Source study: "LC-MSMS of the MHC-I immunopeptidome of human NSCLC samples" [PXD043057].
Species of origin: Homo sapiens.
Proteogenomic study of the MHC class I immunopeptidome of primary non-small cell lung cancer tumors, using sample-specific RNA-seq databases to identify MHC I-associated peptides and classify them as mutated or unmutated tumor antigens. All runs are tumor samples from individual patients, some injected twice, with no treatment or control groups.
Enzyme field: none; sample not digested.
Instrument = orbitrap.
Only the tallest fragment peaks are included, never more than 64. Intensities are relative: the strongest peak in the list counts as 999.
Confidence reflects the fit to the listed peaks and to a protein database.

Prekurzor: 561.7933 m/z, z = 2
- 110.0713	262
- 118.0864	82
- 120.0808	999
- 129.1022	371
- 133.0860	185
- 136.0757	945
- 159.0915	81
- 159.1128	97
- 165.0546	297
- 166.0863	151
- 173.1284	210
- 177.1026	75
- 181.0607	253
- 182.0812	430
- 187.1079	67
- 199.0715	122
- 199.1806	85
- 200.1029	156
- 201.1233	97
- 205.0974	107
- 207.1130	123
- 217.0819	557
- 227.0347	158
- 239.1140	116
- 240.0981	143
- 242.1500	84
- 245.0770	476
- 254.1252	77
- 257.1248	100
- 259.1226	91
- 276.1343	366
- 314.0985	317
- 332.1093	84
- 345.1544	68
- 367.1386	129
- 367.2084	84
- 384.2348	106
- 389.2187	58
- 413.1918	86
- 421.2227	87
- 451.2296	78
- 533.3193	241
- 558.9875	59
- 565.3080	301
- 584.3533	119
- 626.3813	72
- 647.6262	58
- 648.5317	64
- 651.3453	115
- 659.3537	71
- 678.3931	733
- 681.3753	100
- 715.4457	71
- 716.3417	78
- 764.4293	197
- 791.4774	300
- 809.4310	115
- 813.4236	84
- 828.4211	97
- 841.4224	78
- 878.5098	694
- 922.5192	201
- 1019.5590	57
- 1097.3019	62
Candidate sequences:
  DESLLNRLY - confident, 99%
Matched intensity: 41%; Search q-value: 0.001; From protein: Serine/threonine-protein phosphatase 6 regulatory subunit 1 (PPP6R1, Q9UPN7); Precursor neutral mass: 1121.572 Da; Order not shown by the fragments: D1-E2, N6-R7
Fragment matches: 136.08 [immonium Y] | 182.08 [y1] | 217.08 [a2] | 245.08 [b2] | 314.10 [b3-H2O] | 332.11 [b3] | 384.23 [int. LNR] | 565.31 [y4] | 678.39 [y5] | 791.48 [y6] | 828.42 [b7] | 878.51 [y7]